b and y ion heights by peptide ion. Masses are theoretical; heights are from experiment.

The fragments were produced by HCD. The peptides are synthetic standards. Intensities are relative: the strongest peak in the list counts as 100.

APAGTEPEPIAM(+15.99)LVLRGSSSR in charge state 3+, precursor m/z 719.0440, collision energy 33
169.10 39 b2
175.12 4 y1
240.13 15 b3
262.15 1 y2
297.16 9 b4
349.18 1 y3
398.20 6 b5
493.24 3 y5
527.25 15 b6
596.83 3 y11^2
701.90 25 y13^2
753.34 2 b8
762.42 1 y7
766.42 5 y14^2
814.94 100 y15^2
879.46 17 y16^2
929.99 10 y17^2
958.50 24 y18^2
994.02 26 y19^2
1034.52 1 b11
1042.54 1 y20^2

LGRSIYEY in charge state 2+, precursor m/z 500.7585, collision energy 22
171.11 1 b2
182.08 72 y1
264.17 1 b5^2
311.12 10 y2
327.21 1 b3
345.70 4 b6^2
410.22 37 b7^2
414.25 1 b4
474.19 6 y3
527.33 20 b5
690.39 52 b6
819.44 100 b7
830.40 1 y6
887.43 3 y7

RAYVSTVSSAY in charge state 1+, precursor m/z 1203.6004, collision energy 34
182.08 15 y1
228.15 40 b2
253.12 18 y2
391.21 53 b3
427.18 15 y4
490.28 41 b4
577.31 44 b5
678.36 52 b6
777.43 36 b7
864.46 34 b8
951.49 55 b9
1022.53 100 b10

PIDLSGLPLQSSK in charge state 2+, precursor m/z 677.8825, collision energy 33
147.11 9 y1
211.14 43 b2
234.14 6 y2
321.18 15 y3
326.17 95 b3
439.26 15 b4
449.24 16 y4
526.29 8 b5
562.32 3 y5
583.31 11 b6
659.37 100 y6
696.39 7 b7
772.46 8 y7
829.48 38 y8
916.51 55 y9
1029.59 16 y10
1144.62 56 y11
1257.70 10 y12

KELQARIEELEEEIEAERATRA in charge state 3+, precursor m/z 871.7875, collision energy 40
246.16 20 y2
258.14 42 b2
287.67 67 y5^2
347.20 51 y3
352.20 70 y6^2
363.72 15 b6^2
371.23 34 b3
387.71 100 y7^2
418.24 64 y4
484.78 22 b8^2
508.78 87 y9^2
549.30 51 b9^2
570.32 12 b5
573.30 44 y10^2
574.34 11 y5
605.84 33 b10^2
637.82 38 y11^2
670.36 31 b11^2
702.34 10 y12^2
703.38 14 y6
726.43 25 b6
734.89 28 b12^2
758.88 28 y13^2
774.42 21 y7
799.41 33 b13^2
823.41 26 y14^2
887.93 14 y15^2
903.46 10 y8
920.47 7 b15^2
944.47 22 y16^2
968.55 28 b8
1016.55 11 y9
1097.59 49 b9
1210.68 10 b10
1339.72 15 b11

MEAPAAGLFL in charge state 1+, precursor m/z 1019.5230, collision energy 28
261.09 6 b2
279.17 17 y2
332.13 19 b3
429.18 7 b4
500.22 20 b5
520.31 7 y5
571.25 34 b6
628.28 30 b7
688.40 100 y7
741.36 64 b8
759.44 24 y8
888.43 27 b9

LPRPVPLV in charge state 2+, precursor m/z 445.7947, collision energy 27
118.09 18 y1
211.14 10 b2
231.17 2 y2
232.65 1 b4^2
282.19 10 b5^2
328.22 15 y3
330.71 33 b6^2
367.25 3 b3
387.26 3 b7^2
389.25 1 y7^2
427.29 1 y4
464.30 1 b4
524.34 1 y5
563.37 100 b5
660.42 3 b6
680.45 1 y6
773.50 29 b7
777.50 5 y7

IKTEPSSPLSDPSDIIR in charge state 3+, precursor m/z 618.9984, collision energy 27
242.19 7 b2
288.20 3 y2
302.18 1 y5^2
343.23 1 b3
350.70 80 y6^2
372.20 2 b7^2
401.29 6 y3
408.22 9 y7^2
420.73 12 b8^2
451.73 1 y8^2
472.28 11 b4
477.27 6 b9^2
508.27 1 y9^2
516.31 7 y4
520.78 6 b10^2
556.80 29 y10^2
578.30 8 b11^2
600.32 4 y11^2
603.35 16 y5
626.82 1 b12^2
643.83 1 y12^2
656.36 4 b6
670.34 1 b13^2
692.36 10 y13^2
700.40 100 y6
727.85 1 b14^2
743.39 33 b7
784.40 1 b15^2
807.40 1 y15^2
815.43 19 y7
840.45 2 b8
871.45 1 y16^2
902.46 43 y8
953.53 10 b9
1015.54 5 y9
1040.56 4 b10
1112.59 3 y10
1155.59 13 b11
1199.63 1 y11
1383.71 1 y13